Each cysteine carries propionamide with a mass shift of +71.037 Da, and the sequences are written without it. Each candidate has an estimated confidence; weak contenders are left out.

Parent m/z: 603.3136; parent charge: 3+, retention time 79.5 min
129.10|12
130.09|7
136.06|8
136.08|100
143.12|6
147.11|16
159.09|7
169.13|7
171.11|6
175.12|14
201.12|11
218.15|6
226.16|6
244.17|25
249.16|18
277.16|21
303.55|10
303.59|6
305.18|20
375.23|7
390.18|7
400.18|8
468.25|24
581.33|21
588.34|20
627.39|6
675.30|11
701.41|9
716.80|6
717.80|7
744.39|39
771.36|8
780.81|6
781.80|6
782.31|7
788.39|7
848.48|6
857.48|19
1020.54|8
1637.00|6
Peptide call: FQNVADLYLYLYSAK (high)
Mods: none
Theoretical neutral mass: 1806.9192 Da
Explained intensity: 69%
Cleavages seen: 10 of 14
Precursor neutral mass: 1806.919 Da
Residues whose order the peaks leave open: F1-N3, V4-D6
Fragment assignments: immonium Y at 136.08; y_6 at 744.39; y_4 at 468.25; y_5 at 581.33; int. LY at 277.16; y_3 at 305.18; y_7 at 857.48; int. LY-28 at 249.16; y_1 at 147.11; y_1-18 at 129.10; b_6 at 675.30; y_2-17 at 201.12; y_8 at 1020.54; b_7-17 at 771.36; int. NVAD at 400.18; y_1-17 at 130.09; b_3 at 390.18; b_7 at 788.39; int. VA-28 at 143.12; y_2 at 218.15; int. VA at 171.11

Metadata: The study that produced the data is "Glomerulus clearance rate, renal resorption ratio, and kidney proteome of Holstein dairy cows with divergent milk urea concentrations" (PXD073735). Taxon: Bos taurus. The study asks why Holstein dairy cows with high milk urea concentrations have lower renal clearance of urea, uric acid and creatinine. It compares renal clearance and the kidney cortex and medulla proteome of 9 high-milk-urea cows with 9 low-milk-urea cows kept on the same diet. Sample details: strain: German Holstein; material: kidney cortex and medulla; medium: total mixed ration, 15% crude protein. Digest: trypsin. Instrument used: Q Exactive HF.